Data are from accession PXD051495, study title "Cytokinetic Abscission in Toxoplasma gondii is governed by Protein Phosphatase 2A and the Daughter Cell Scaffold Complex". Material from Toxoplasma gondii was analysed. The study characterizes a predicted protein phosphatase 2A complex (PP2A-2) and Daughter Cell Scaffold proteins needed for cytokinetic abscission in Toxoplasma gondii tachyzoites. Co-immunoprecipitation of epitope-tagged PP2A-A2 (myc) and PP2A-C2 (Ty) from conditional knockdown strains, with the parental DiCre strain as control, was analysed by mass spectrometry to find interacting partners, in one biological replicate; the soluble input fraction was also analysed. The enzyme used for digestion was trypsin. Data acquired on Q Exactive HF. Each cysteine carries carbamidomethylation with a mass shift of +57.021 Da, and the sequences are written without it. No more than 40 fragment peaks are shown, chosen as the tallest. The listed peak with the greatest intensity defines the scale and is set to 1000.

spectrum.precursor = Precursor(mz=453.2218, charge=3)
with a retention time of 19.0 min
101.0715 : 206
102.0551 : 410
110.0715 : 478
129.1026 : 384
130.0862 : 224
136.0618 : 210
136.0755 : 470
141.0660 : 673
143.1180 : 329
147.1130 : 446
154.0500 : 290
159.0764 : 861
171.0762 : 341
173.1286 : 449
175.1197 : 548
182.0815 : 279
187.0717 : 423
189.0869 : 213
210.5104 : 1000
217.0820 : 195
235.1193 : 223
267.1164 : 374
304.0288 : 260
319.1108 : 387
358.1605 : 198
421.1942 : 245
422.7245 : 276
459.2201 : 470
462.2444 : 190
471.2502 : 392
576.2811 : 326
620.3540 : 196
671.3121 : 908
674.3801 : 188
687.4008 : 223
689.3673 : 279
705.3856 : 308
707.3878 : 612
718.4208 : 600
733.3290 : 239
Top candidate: GEETPHSFQVAR
Conf.: high, 99%
Mods: none
Calculated mass: 1356.6422 Da
Mass error: +1.0 ppm
Intensity explained: 32%
Backbone bonds with an ion: 6 of 11
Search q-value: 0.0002
Interpreted peaks:
* 101.07 = imm. Q
* 102.06 = imm. E
* 110.07 = imm. H
* 159.08 = a2
* 175.12 = y1
* 187.07 = b2
* 422.72 = y7++
* 462.24 = y8-H2O++
* 471.25 = y8++
* 620.35 = y5
* 689.37 = y6-H2O
* 707.39 = y6